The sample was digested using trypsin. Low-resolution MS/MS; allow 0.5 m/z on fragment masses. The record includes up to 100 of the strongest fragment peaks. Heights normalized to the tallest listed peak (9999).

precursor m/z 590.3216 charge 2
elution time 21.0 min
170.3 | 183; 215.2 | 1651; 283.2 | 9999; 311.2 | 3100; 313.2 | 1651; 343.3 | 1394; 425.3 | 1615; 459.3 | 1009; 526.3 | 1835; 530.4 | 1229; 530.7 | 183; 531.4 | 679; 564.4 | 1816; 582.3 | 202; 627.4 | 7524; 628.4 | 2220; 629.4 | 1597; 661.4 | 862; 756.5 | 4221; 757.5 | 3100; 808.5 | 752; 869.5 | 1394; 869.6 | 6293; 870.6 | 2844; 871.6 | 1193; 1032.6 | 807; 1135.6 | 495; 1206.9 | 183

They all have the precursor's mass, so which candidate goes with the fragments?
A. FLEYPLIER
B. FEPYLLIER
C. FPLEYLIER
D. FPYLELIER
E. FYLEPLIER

E. Per candidate, the matched b and y ions number 3 for A, 2 for B, 2 for C, 2 for D and 6 for E.

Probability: 99%
Ion assignments:
* 283.2 = a2+
* 627.4 = y5+
* 869.6 = y7+
* 756.5 = y6+
* 311.2 = b2+
* 870.6 = y7+ M+1
* 628.4 = y5+ M+1
* 530.4 = y4+
* 1032.6 = y8+